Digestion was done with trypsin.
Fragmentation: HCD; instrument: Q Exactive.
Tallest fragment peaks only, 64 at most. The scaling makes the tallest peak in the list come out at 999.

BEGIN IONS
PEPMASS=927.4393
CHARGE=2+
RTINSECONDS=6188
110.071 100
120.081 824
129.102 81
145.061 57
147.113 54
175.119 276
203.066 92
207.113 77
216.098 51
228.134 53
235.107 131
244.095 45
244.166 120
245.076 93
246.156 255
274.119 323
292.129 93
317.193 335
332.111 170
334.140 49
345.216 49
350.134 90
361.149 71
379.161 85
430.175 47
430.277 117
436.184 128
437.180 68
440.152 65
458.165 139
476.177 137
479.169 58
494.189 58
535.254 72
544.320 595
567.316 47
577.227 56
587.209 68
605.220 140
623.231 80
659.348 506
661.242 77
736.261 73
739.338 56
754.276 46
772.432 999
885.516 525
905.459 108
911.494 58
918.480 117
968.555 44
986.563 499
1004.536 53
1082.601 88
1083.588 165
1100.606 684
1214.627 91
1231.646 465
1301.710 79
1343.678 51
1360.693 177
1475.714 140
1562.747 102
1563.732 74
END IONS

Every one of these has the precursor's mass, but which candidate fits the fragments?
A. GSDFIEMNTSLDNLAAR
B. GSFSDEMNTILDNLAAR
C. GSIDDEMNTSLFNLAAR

Answer: B, GSFSDEMNTILDNLAAR. Matched b and y fragment ions: 8 for A, 20 for B and 6 for C.

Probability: 99%
Peak labels:
120.081  imm(F)
145.061  b2
175.119  y1
203.066  internal SD
207.113  internal SF-28
216.098  internal NT
228.134  internal NL
235.107  internal SF
245.076  internal DE
246.156  y2
274.119  b3-18
292.129  b3
317.193  y3
332.111  internal SDE
350.134  internal FSD
361.149  b4-18
379.161  b4
430.277  y4
476.177  b5-18
494.189  b5
544.320  y5
605.220  b6-18
623.231  b6
659.348  y6
736.261  b7-18
754.276  b7
772.432  y7
885.516  y8
968.555  y9-18
986.563  y9
1082.601  y10-18
1083.588  y10-17
1100.606  y10
1214.627  y11-17
1231.646  y11
1360.693  y12
1475.714  y13
1562.747  y14